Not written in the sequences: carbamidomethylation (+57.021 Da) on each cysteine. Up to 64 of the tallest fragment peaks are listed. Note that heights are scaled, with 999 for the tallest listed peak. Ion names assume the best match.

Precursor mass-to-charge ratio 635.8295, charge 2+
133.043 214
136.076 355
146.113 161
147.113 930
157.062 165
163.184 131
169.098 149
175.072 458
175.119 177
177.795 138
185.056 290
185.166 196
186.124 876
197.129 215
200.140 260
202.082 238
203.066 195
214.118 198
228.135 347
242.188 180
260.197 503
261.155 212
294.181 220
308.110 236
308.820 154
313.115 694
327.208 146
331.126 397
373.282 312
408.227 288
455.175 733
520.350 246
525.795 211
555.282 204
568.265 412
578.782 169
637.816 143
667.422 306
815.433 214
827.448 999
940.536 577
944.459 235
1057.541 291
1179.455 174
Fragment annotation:
m/z 147.113: y(1) +K
m/z 260.197: y(2) +L
m/z 373.282: y(3) +I
m/z 520.350: y(4) +F
m/z 667.422: y(5) +F
m/z 827.448: y(6) +C
m/z 940.536: y(7) +I
m/z 203.066: b(2) +DS
m/z 331.126: b(3) +Q
m/z 242.188: y(2)-H2O
m/z 185.056: b(2)-H2O
m/z 313.115: b(3)-H2O
m/z 175.072: a(2)
m/z 408.227: int(FFI)
m/z 455.175: int(CFF)
m/z 133.043: immonium C(cam)
Peptide candidates: {"DSQICFFILK": "high"}
Chemical formula: C59H91N13O16S | Monoisotopic mass: 1269.6427 Da | Matched intensity: 52% | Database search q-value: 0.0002 | Neutral mass: 1269.644 Da | Order not fixed by the main ion series: D1-S2

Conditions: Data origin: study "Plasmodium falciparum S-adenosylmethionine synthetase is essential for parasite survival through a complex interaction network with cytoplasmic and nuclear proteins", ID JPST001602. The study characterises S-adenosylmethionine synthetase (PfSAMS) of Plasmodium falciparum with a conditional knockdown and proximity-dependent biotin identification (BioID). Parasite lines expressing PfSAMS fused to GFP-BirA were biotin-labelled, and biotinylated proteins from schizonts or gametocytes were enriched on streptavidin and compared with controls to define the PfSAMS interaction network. Experimental condition: organism: Plasmodium falciparum; strain: NF54; extract: streptavidin pull-down of biotinylated proteins; method: nanoLC-MS/MS Orbitrap Exploris 480 DDA positive mode. Protease: trypsin. For these spectra the fragmentation method was HCD.